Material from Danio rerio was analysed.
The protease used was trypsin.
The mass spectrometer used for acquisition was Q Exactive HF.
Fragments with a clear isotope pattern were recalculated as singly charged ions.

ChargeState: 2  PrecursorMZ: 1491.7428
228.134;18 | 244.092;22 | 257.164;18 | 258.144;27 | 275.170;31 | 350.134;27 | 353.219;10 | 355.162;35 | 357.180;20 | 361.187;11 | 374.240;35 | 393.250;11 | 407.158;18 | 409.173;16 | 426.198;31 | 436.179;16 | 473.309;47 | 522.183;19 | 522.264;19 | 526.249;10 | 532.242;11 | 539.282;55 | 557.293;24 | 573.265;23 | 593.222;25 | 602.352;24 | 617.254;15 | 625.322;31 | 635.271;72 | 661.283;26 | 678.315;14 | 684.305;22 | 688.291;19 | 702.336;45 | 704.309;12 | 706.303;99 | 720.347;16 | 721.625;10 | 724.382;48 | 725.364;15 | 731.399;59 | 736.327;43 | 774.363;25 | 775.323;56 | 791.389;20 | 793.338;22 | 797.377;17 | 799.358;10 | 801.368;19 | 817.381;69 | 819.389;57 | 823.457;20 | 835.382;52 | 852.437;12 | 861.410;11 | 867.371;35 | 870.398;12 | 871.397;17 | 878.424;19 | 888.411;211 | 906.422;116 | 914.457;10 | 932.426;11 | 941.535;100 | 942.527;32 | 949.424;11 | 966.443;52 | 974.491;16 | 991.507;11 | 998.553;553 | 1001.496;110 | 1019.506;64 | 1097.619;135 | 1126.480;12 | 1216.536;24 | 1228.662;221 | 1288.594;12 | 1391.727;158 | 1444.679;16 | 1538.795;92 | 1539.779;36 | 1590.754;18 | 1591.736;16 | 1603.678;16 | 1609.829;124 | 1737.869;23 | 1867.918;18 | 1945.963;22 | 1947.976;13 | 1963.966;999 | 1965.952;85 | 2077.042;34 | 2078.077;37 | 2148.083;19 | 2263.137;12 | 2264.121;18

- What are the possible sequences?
  SILGGEYDALPEQAFYMVGPIEEVVQK, 99%

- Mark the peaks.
  275.170 is y2; 374.240 is y3; 473.309 is y4; 602.352 is y5; 731.399 is y6; 941.535 is y8; 998.553 is y9; 1097.619 is y10; 1228.662 is y11; 1391.727 is y12; 1538.795 is y13; 1609.829 is y14; 1737.869 is y15; 1963.966 is y17; 2148.083 is y19; 2263.137 is y20; 557.293 is b6; 720.347 is b7; 835.382 is b8; 906.422 is b9; 1019.506 is b10; 1444.679 is b14; 258.144 is y2-NH3; 1945.963 is y17-H2O; 353.219 is b4-H2O; 539.282 is b6-H2O; 817.381 is b8-H2O; 888.411 is b9-H2O; 1001.496 is b10-H2O; 878.424 is a9; 991.507 is a10; 228.134 is int VQ; 244.092 is int GGE; 350.134 is int GEY; 355.162 is int PEQ; 357.180 is int LGGE; 407.158 is int GGEY; 426.198 is int PEQA; 573.265 is int PEQAF; 736.327 is int PEQAFY

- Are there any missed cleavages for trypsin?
  No missed sites.